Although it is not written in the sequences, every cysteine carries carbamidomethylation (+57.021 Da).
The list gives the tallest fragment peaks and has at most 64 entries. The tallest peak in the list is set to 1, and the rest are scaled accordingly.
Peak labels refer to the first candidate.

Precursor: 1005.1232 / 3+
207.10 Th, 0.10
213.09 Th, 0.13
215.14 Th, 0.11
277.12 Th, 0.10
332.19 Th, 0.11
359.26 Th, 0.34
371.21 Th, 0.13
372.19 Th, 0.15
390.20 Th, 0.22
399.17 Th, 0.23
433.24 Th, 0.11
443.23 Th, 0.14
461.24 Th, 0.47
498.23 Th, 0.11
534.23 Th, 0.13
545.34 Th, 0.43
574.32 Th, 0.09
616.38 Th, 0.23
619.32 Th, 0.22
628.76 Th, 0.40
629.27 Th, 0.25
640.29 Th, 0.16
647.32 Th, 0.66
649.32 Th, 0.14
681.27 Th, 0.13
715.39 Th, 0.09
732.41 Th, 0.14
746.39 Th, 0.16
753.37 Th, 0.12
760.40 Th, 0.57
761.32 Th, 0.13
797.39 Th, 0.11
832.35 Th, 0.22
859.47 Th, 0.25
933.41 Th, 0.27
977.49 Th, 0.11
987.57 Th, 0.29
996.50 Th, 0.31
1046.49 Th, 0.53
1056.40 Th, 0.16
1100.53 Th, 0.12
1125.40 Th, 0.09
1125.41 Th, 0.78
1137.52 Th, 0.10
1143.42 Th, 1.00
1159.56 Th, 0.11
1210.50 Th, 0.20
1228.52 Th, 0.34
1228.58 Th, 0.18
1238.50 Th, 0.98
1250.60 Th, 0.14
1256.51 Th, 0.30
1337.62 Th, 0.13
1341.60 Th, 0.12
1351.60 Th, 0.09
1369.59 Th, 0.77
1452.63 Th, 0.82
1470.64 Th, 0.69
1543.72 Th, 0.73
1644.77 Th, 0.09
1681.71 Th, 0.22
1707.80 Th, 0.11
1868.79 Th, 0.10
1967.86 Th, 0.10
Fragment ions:
ion	m/z
y(2)	207.10
internal-PD	213.09
internal-IT	215.14
internal-PDW	399.17
internal-PDWV	498.23
b(12)++	628.76
b(12)++ 13C	629.27
b(6)	681.27
y(7)	761.32
y(8)	832.35
y(9)	933.41
y(10)	1046.49
b(10)	1056.40
b(11)-H2O	1125.41
b(11)	1143.42
a(12)	1228.52
b(12)-H2O	1238.50
b(12)	1256.51
a(13)	1341.60
b(13)	1369.59
b(14)-H2O	1452.63
b(14)	1470.64
y(14)	1543.72
y(15)	1644.77
b(17)	1868.79
b(18)	1967.86
Call: DGSFHHTCGGSLITPDWVLTAGHCISTS
How sure: good, 90%
Formula: C129H193N37O43S2
Backbone bonds with an ion: 12 of 27
Taxon: Mus musculus
Neutral mass: 3012.348 Da
Residues whose order the peaks leave open: D1-H6, T7-G10, P15-W17, G22-S26, T27-S28

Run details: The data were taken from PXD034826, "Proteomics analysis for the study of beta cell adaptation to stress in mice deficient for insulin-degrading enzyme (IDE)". Organism(s): Mus musculus. Sample details: strain: NOD; material: pancreatic islets. Proteolytic enzyme: trypsin. The mass spectrometer used for acquisition was timsTOF. Fragment peaks have been charge-reduced to 1+ wherever their charge could be determined.